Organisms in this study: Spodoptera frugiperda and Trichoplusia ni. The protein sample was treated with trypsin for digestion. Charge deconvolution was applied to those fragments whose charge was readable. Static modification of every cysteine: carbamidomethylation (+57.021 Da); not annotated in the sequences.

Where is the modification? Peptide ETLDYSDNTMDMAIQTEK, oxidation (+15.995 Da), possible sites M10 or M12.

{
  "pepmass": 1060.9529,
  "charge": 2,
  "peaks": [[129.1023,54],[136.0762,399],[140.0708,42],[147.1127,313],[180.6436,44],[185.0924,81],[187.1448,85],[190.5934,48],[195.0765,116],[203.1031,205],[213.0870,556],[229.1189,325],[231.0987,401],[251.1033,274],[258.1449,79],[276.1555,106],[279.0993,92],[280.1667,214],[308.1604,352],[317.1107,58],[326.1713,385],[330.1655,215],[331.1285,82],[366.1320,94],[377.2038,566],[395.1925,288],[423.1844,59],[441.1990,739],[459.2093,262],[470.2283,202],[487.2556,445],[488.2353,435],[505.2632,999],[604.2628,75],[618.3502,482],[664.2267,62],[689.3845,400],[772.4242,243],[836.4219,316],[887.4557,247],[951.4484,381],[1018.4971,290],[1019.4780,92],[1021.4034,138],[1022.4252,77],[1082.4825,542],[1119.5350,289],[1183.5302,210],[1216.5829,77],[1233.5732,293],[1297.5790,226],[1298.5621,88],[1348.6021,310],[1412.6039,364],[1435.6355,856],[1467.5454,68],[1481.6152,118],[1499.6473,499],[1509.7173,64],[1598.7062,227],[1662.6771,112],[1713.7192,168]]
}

Modified at M12: ETLDYSDNTMDM[Oxidation]AIQTEK. ion(s): y(7) at 836.4219 and y(8) at 951.4484 | fits: M12 | does not fit: M10.

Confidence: 99%
Peak assignments: 505.2632 is y(4), 1435.6355 is y(13)-CH4SO, 441.1990 is b(4)-H2O, 377.2038 is y(3), 213.0870 is b(2)-H2O, 1082.4825 is y(9), 1499.6473 is y(13), 618.3502 is y(5), 487.2556 is y(4)-H2O, 488.2353 is y(4)-NH3, 231.0987 is b(2), 689.3845 is y(6), 136.0762 is Imm-Y, 326.1713 is b(3)-H2O, 951.4484 is y(8), 1412.6039 is y(12), 229.1189 is internal LD, 836.4219 is y(7), 147.1127 is y(1), 1348.6021 is y(12)-CH4SO, 1233.5732 is y(11)-CH4SO, 1119.5350 is y(10)-CH4SO, 251.1033 is internal YS, 459.2093 is b(4), 772.4242 is y(7)-CH4SO, 1598.7062 is y(14)-CH4SO, 1297.5790 is y(11), 330.1655 is internal TLD, 1183.5302 is y(10), 203.1031 is a(2), 1021.4034 is b(9)-H2O, 1481.6152 is y(13)-H2O, 276.1555 is y(2), 366.1320 is internal DYS, 279.0993 is internal DY, 258.1449 is y(2)-H2O, 604.2628 is b(5)-H2O, 317.1107 is internal SDN, 129.1023 is y(1)-H2O